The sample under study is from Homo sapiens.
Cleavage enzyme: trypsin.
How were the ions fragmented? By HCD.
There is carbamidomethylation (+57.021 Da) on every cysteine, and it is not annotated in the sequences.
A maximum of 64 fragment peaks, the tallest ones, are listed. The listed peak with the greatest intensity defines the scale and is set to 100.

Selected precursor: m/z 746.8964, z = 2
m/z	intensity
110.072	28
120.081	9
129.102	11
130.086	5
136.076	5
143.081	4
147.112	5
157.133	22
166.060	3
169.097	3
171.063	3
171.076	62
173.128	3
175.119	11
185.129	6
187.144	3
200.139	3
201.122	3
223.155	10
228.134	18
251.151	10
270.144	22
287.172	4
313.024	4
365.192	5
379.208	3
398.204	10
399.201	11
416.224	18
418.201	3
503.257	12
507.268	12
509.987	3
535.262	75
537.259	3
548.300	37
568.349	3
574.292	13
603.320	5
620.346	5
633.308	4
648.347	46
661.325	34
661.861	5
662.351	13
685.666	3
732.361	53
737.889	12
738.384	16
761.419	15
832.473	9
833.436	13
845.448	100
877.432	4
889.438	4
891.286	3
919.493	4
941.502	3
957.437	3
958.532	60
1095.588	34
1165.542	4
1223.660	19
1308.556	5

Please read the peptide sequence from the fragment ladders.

In neutral form, the 2+ precursor at m/z 746.8964 has a mass of 1491.778 Da.

From the C-terminus, the y series, with water plus one proton (19.018) as its origin:
y1 175.119: +156.101 = R
y? 416.224: +241.105 = residues not identified by this step
y? 503.257: +87.033 = S
y? 574.292: +71.035 = A
y? 661.325: +87.033 = S
y? 732.361: +71.036 = A
y? 845.448: +113.087 = L/I
y? 958.532: +113.084 = L/I
y? 1095.588: +137.056 = H
y? 1223.660: +128.072 = Q
Interval from the last y ion to the full peptide (MH+): 269.13 = residues not identified by this step

b series, N-terminal residue first, counted from a proton (1.007):
b1 171.076: +170.069 = Q with the terminal +42.01
b2 270.144: +99.068 = V
b3 398.204: +128.060 = Q
b4 535.262: +137.058 = H
b5 648.347: +113.085 = L/I
b7 832.473: +184.126 = perhaps A + L/I (order unknown)
b8 919.493: +87.020 = S

Combined: [Acetyl]-QVQHLLASAS(241.105 Da)R. These steps give only the mass of each gap. Mass does not tell L from I, so L stands for either.

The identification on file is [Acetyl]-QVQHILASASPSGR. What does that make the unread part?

241.105 = PSG (calculated 241.106)
Whole peptide: calculated 1491.779 Da, measured 1491.778.

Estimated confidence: 0.99
Marked peaks:
110.072,immonium H
143.081,a1
157.133,internal LA-CO
171.076,b1
175.119,y1
185.129,internal LA
200.139,internal VQ-CO
223.155,internal HI-CO
228.134,internal VQ
251.151,internal HI
270.144,b2
365.192,internal VQH
379.208,internal QHI
398.204,b3
399.201,y4-NH3
416.224,y4
503.257,y5
507.268,a4
535.262,b4
548.300,y11^2+
574.292,y6
603.320,y12-H2O^2+
648.347,b5
661.325,y7
661.861,y13^2+
732.361,y8
737.889,prec-H2O^2+
738.384,prec-NH3^2+
832.473,b7
845.448,y9
919.493,b8
941.502,y10-NH3
958.532,y10
1095.588,y11
1223.660,y12